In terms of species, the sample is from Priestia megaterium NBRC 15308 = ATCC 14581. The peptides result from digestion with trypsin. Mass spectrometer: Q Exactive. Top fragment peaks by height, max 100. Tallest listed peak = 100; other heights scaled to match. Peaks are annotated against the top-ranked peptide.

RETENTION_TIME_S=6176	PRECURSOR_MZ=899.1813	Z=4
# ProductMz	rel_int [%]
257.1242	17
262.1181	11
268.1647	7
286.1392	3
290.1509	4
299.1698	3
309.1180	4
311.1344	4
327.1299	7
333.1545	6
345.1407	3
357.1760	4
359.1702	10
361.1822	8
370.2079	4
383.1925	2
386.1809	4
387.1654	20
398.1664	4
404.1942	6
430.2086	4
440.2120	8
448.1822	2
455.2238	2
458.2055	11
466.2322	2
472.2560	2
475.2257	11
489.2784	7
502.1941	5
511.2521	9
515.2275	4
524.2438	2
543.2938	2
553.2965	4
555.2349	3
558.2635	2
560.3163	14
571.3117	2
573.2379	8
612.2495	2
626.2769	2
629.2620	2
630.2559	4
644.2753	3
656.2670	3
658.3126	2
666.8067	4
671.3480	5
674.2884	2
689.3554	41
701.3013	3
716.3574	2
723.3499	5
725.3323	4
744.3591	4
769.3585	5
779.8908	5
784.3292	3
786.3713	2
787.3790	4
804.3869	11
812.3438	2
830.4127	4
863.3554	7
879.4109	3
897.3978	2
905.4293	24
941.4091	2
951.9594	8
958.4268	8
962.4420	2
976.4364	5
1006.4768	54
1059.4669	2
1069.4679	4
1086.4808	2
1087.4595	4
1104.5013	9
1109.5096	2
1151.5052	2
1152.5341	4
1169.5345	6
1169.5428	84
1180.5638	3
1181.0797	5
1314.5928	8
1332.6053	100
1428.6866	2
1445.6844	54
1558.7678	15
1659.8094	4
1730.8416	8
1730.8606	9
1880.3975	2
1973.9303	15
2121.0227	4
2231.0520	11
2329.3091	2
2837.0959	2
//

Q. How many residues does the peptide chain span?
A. Number of residues: 34.

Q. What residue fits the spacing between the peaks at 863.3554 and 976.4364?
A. The distance between the peaks is 113.0810, which fits the residue mass of leucine or isoleucine (L/I), 113.0841.

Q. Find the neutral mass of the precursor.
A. A neutral mass of 3592.696 Da follows from (m/z − 1.00728) × 4.

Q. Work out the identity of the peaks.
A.
m/z 361.1822: y3+ +EGR
m/z 489.2784: y4+ +K
m/z 560.3163: y5+ +A
m/z 689.3554: y6+ +E
m/z 804.3869: y7+ +D
m/z 905.4293: y8+ +T
m/z 1006.4768: y9+ +T
m/z 1169.5428: y10+ +Y
m/z 1332.6053: y11+ +Y
m/z 666.8067: y11++
m/z 1445.6844: y12+ +L
m/z 723.3499: y12++
m/z 1558.7678: y13+ +L
m/z 779.8908: y13++
m/z 1659.8094: y14+ +T
m/z 830.4127: y14++
m/z 1730.8606: y15+ +A
m/z 951.9594: y17++ +GD
m/z 1973.9303: y18+ +A
m/z 2121.0227: y19+ +F
m/z 290.1509: b3+ +AAF
m/z 404.1942: b4+ +N
m/z 475.2257: b5+ +A
m/z 863.3554: b9+
m/z 976.4364: b10+ +L
m/z 1104.5013: b12+ +AG
m/z 472.2560: y4-NH3+
m/z 543.2938: y5-NH3+
m/z 671.3480: y6-H2O+
m/z 786.3713: y7-H2O+
m/z 1152.5341: y10-NH3+
m/z 1314.5928: y11-H2O+
m/z 1428.6866: y12-NH3+
m/z 2231.0520: y20-H2O+
m/z 1180.5638: y21-NH3++
m/z 386.1809: b4-H2O+
m/z 387.1654: b4-NH3+
m/z 458.2055: b5-NH3+
m/z 573.2379: b6-NH3+
m/z 674.2884: b7-NH3+
m/z 958.4268: b10-H2O+
m/z 1086.4808: b12-H2O+
m/z 1087.4595: b12-NH3+
m/z 1730.8416: b18-H2O+
m/z 257.1242: int(QQ)
m/z 262.1181: int(FN)
m/z 286.1392: int(DGL)
m/z 299.1698: int(GIQ)
m/z 333.1545: int(AFN)
m/z 345.1407: int(GDAT)
m/z 357.1760: int(DGLA)
m/z 370.2079: int(IQQ)
m/z 448.1822: int(FNAD)

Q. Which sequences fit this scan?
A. AAFNADTDGLAGIQQFAGDATLLYYTTDEAKEGR, confident

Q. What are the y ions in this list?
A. y3, y4, y5, y6, y7, y8, y9, y10, y11, y12, y13, y14, y15, y17, y18 and y19.

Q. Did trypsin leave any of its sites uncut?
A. 1 in total, after K31.